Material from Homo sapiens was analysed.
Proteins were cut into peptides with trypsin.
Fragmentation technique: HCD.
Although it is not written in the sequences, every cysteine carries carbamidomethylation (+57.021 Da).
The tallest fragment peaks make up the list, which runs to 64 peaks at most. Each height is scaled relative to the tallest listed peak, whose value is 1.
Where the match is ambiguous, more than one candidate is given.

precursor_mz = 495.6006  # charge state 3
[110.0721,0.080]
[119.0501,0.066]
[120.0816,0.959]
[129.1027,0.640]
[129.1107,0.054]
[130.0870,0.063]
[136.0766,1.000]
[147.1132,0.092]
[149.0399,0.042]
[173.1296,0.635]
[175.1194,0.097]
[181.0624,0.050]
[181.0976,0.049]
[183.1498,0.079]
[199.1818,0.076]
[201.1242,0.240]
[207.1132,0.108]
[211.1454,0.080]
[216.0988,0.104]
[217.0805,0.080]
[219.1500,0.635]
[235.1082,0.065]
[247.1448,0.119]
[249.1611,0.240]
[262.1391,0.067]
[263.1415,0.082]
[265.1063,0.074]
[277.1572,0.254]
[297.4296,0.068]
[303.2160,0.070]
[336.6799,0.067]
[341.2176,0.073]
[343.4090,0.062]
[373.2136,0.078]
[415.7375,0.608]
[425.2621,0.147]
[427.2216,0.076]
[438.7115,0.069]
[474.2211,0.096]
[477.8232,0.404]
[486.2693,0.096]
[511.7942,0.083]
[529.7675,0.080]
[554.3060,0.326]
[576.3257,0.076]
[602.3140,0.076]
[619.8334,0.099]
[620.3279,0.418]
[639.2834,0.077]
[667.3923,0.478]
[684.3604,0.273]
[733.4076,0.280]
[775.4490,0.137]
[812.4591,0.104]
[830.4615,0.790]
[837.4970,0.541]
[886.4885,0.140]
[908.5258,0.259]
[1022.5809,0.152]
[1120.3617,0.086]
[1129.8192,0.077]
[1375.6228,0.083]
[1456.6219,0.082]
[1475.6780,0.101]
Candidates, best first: {"VFSQ[+0.9840]NAGLLEHLR": 0.98}
Modifications: deamidation on Q4 | Chemical formula: C66H105N19O20 | Precursor error: +1.1 ppm | Backbone bonds with an ion: 8 of 12 | Organism: Homo sapiens | Measured neutral mass: 1483.780 Da
Identified fragments: 110.0721 [imm H], 120.0816 [imm F], 175.1194 [y1], 219.1500 [a2], 247.1448 [b2], 425.2621 [y3], 511.7942 [y9(2+)], 554.3060 [y4], 619.8334 [y11(2+)], 667.3923 [y5], 684.3604 [y12-H2O(2+)], 837.4970 [y7], 908.5258 [y8], 1022.5809 [y9]